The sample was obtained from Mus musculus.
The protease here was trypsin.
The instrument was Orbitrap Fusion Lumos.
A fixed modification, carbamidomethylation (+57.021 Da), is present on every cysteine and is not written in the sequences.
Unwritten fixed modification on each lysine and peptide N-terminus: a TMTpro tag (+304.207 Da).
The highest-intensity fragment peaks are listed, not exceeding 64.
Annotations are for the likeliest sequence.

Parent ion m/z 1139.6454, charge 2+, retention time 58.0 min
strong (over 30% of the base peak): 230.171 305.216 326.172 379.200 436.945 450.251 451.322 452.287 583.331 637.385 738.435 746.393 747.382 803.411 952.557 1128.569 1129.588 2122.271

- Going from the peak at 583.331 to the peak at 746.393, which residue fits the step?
  The separation is 163.062, consistent with tyrosine (Y) at residue mass 163.063.

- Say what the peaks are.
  [(451.322, "y1"), (637.385, "y3"), (738.435, "y4"), (952.557, "y6"), (452.287, "b1"), (583.331, "b2"), (746.393, "b3"), (803.411, "b4"), (1128.569, "b7"), (326.172, "PLD internal"), (305.216, "whole tag")]

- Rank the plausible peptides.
  FMYGPLDVVTLTGEK
Estimated confidence: confident, 99%
Also possible: none close

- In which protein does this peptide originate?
  Membrane-associated phosphatidylinositol transfer protein 1 (Pitpnm1, O35954), residues 938 to 952.